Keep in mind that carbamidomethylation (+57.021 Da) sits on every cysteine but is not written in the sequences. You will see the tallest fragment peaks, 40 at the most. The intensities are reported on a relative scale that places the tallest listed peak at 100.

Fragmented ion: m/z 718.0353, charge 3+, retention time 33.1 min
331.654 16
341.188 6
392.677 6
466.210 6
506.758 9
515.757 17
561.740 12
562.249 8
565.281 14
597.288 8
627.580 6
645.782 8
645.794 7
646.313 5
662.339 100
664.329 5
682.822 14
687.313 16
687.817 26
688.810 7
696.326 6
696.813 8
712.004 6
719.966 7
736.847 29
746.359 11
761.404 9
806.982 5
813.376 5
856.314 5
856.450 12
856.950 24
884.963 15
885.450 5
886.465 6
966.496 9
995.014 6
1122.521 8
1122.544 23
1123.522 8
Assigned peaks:
662.339	y7
736.847	b14-H2O^2
687.817	b13-NH3^2
1122.544	b10
687.313	b13-H2O^2
884.963	y18^2
565.281	y6
856.450	y17^2
761.404	y8
966.496	y19^2
645.794	b12^2
712.004	precursor-H2O^3
696.326	b13^2
466.210	y5
995.014	y20^2
885.450	y18^2 M+1
Peptide call: YGYGPPRPAYPATVPVAYAAA
Assignment confidence: 90%
Molecular formula: C103H146N24O27
Precursor mass error: +2.4 ppm
Intensity explained: 57%
Cleavages seen: 10 of 20
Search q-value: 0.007
Measured neutral mass: 2151.084 Da

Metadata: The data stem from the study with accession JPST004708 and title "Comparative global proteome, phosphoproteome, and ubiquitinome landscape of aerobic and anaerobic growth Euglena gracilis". Species of origin: Euglena gracilis. Guanidine lysis, reduction/alkylation, methanol/chloroform precipitation, Trypsin/Lys-C digestion; K-epsilon-GG peptide immunoaffinity enrichment; nanoElute 2 LC with timsTOF HT, 60 min DDA, FragPipe search. The sample: strain: NIES-48; material: cells; treatment: anaerobic (sealed, dark, no shaking, 2 days); medium: nitrogen-free modified Cramer-Myers medium pH 3.5; extract: K-epsilon-GG ubiquitin remnant peptide enrichment; method: timsTOF HT, 60 min gradient, DDA. Proteins were cut into peptides with trypsin.